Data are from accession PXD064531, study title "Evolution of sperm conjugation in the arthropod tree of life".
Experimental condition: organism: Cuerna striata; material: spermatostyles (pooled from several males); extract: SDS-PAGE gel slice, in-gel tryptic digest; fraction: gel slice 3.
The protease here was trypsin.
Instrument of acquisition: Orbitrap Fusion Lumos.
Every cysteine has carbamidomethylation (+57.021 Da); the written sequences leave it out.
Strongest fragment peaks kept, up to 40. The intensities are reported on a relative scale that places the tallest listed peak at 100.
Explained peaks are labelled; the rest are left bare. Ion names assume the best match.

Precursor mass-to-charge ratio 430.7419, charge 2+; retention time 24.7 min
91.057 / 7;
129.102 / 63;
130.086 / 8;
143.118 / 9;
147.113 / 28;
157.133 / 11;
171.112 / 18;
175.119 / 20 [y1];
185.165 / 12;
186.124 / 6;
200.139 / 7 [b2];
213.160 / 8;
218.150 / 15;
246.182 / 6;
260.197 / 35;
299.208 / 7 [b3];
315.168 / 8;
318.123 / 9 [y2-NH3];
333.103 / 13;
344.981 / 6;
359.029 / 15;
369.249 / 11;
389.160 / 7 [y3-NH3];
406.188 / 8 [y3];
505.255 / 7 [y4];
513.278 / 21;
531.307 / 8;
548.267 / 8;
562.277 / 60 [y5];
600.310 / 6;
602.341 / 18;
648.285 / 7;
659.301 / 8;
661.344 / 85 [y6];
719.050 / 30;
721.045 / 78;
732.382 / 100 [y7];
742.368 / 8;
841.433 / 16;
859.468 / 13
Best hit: KAVGVACR (confidence 99%)
Chemical formula: C35H65N13O10S; Theoretical neutral mass: 859.4698 Da; Mass error: -0.6 ppm; Cleavages seen: 6 of 7; Neutral mass: 859.469 Da